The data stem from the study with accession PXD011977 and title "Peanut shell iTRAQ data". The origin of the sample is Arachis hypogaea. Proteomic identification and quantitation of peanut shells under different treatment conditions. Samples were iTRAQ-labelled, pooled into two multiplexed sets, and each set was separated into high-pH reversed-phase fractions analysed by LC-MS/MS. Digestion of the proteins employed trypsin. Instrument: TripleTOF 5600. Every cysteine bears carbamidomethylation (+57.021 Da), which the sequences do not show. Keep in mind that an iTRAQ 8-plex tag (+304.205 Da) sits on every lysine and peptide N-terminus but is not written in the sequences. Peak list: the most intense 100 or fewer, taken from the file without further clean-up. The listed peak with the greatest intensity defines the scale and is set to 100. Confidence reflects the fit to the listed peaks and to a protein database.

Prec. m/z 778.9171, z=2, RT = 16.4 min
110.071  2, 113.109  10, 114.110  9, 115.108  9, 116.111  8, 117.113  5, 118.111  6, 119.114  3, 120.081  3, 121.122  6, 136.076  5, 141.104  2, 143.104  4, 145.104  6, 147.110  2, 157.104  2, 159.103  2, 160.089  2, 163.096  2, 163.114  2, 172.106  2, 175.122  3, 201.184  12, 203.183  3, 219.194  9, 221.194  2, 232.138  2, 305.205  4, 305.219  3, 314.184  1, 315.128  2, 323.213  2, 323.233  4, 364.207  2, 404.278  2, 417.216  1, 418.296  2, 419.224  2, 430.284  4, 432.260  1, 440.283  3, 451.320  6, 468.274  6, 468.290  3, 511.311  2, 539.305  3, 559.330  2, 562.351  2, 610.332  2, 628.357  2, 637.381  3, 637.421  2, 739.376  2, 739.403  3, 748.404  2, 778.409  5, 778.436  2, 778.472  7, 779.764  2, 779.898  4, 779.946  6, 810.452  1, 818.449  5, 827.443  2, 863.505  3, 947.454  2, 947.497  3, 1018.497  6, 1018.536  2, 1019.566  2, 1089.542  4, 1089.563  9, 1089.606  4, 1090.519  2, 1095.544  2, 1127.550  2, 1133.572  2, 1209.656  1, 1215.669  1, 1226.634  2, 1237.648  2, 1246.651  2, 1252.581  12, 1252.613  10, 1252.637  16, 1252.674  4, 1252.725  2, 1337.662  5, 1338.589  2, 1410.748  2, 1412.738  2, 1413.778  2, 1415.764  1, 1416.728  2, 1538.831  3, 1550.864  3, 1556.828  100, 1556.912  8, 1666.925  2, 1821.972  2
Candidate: YAAEATSEVVGR (prob. 0.99)
Modified residues: only the fixed ones; Molecular formula: C60[13C]7H109N18[15N]O23; Calculated mass: 1555.8149 Da; Mass error: +3.1 ppm; Bond coverage: 10 of 11; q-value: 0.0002
Peak identities: [(175.122, "y1"), (232.138, "y2"), (430.284, "y4"), (559.330, "y5"), (818.449, "y8"), (947.497, "y9"), (1018.497, "y10"), (1089.563, "y11"), (468.274, "b1"), (539.305, "b2"), (739.403, "b4"), (810.452, "b5"), (1127.550, "b8"), (1226.634, "b9"), (314.184, "y3-NH3"), (628.357, "y6-H2O"), (440.283, "a1"), (511.311, "a2"), (1556.828, "prec"), (136.076, "Y immonium"), (113.109, "reporter ion"), (114.110, "reporter ion"), (115.108, "reporter ion"), (116.111, "reporter ion"), (117.113, "reporter ion"), (118.111, "reporter ion"), (119.114, "reporter ion"), (121.122, "reporter ion")]